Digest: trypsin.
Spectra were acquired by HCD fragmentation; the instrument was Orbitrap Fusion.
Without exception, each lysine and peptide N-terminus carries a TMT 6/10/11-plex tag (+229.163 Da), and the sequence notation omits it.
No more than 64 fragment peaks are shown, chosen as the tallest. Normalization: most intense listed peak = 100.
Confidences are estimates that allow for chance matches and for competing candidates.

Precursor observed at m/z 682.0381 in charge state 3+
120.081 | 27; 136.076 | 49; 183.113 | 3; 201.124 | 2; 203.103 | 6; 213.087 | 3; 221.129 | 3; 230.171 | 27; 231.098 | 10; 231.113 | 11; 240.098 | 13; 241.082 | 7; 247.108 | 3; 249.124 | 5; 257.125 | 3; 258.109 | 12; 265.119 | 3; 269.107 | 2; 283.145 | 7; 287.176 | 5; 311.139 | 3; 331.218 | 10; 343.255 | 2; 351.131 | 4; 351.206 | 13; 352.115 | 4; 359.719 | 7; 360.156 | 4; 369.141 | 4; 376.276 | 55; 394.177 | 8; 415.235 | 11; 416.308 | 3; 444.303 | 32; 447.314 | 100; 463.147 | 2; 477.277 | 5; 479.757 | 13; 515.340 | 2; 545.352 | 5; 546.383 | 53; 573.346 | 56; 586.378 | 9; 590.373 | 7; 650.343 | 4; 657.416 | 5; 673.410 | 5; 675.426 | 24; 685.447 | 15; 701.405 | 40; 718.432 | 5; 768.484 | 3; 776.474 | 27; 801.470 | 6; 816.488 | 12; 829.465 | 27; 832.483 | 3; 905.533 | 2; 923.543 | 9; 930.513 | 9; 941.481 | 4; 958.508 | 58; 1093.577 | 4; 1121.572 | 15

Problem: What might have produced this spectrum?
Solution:
1. TLEQQEYFTEVAK (confident)

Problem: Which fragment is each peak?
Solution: immonium F = 120.081, immonium Y = 136.076, internal-TE-28 = 203.103, internal-TE-18 = 213.087, internal-FT-28 = 221.129, cleaved tag = 230.171, internal-TE = 231.098, internal-FT-18 = 231.113, internal-EQ-18 = 240.098, internal-FT = 249.124, internal-QQ = 257.125, internal-EQ = 258.109, internal-YF-28 = 283.145, internal-YF = 311.139, b1 = 331.218, y1 = 376.276, a2 = 416.308, b2 = 444.303, y2 = 447.314, a3 = 545.352, y3 = 546.383, b3 = 573.346, y4-18 = 657.416, a4 = 673.410, y4 = 675.426, b4 = 701.405, y5 = 776.474, a5 = 801.470, b5 = 829.465, y6-18 = 905.533, y6 = 923.543, a6 = 930.513, b6-17 = 941.481, b6 = 958.508, a7 = 1093.577, b7 = 1121.572

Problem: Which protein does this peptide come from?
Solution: Ankyrin (Ank, Q24241), residues 1283 to 1295.

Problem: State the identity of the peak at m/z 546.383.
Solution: The peak at m/z 546.383 is assigned to y3, which represents the last 3 residues (VAK), charge 1+.

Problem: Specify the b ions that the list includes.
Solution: b1, b2, b3, b4, b5, b6 and b7.

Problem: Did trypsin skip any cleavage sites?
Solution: None were missed.